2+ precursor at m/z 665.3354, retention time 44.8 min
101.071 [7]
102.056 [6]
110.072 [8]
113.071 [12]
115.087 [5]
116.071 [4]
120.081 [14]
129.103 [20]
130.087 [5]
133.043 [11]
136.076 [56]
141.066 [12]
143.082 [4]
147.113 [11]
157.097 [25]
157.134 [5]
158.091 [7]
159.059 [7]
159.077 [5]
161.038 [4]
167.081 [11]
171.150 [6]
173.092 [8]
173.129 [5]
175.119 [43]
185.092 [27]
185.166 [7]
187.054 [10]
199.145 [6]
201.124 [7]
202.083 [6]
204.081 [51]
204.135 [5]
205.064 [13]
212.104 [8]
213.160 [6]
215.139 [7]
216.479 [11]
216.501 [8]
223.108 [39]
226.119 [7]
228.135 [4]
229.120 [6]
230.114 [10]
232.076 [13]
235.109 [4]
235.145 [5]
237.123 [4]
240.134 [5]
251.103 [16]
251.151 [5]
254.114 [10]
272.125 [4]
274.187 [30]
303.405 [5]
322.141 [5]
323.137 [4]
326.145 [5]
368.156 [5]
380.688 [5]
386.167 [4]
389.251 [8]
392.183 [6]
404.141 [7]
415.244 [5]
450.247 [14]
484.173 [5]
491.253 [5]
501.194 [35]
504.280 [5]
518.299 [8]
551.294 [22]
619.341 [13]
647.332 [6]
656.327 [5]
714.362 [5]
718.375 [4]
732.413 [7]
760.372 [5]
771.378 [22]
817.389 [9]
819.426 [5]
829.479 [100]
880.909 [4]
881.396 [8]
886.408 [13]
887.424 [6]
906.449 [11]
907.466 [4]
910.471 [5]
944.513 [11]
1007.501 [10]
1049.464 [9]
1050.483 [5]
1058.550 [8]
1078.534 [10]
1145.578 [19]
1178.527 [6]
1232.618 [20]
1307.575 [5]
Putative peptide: PSSNDPLTETIR
Conf.: secure, 99%
Chemical formula: C55H92N16O22
Calculated mass: 1328.6572 Da
Explained intensity: 34%
Backbone bonds with an ion: 9 of 11
Measured neutral mass: 1328.656 Da
Peptide ends: one end was not made by the enzyme
Stretches of unproven order: P6-L7, T10-I11
Annotated peaks: 175.119 = y(1), 389.251 = y(3), 518.299 = y(4), 619.341 = y(5), 829.479 = y(7), 415.244 = y(7)(2+), 944.513 = y(8), 1058.550 = y(9), 1145.578 = y(10), 1232.618 = y(11), 185.092 = b(2), 272.125 = b(3), 386.167 = b(4), 501.194 = b(5), 158.091 = y(1)-NH3, 167.081 = b(2)-H2O, 254.114 = b(3)-H2O, 368.156 = b(4)-H2O, 484.173 = b(5)-NH3, 157.097 = a(2), 656.327 = precursor-H2O(2+), 404.141 = int(SSND), 102.056 = immonium E

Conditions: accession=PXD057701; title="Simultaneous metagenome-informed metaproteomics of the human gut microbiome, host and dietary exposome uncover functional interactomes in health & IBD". Species listed for the study: Homo sapiens and Mus musculus. Proteins were subjected to digestion with trypsin. Ion dissociation was performed by HCD.